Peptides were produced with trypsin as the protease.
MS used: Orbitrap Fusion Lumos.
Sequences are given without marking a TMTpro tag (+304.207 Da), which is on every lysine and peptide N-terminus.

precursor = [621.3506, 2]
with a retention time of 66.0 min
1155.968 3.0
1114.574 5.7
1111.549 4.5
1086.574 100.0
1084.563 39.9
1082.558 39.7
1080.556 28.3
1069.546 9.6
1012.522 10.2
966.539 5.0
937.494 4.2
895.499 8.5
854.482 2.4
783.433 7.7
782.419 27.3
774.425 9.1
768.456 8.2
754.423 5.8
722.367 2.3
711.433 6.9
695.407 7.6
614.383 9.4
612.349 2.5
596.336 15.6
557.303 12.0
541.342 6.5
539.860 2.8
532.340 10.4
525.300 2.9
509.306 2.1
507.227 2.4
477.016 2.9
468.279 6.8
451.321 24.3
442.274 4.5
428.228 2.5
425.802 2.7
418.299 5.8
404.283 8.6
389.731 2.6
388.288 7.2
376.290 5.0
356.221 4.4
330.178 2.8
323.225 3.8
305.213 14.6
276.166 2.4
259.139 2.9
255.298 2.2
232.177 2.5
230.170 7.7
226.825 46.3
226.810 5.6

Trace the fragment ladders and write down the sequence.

Charge 2+ and m/z 621.3506 put the neutral mass of the precursor at 1240.687 Da.

b series from the N-terminal end, starting value H+ (1.007):
b1 468.279: +467.272 = Y with the terminal +304.21
b2 525.300: +57.021 = G
b3 596.336: +71.036 = A
b4 782.419: +186.083 = W
b5 895.499: +113.080 = L/I
b6 966.539: +71.040 = A
Remainder from the last b ion to MH+ minus water: 257.14 = a gap, perhaps R + T

Combined: YGAWLA<gap 257.14>. These steps give only the mass of each gap. Read L as L or I.

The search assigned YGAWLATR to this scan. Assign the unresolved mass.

257.14 = TR (calculated 257.149)
Its calculated mass is 1240.689 Da, and the precursor gives 1240.687.

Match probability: 99%
Annotation:
  259.139 y2-NH3
  276.166 y2
  305.213 cleaved tag
  330.178 y3-NH3
  442.274 y4-H2O
  468.279 b1
  525.300 b2
  596.336 b3
  612.349 parent-H2O²⁺
  754.423 a4
  774.425 y7
  782.419 b4
  895.499 b5
  966.539 b6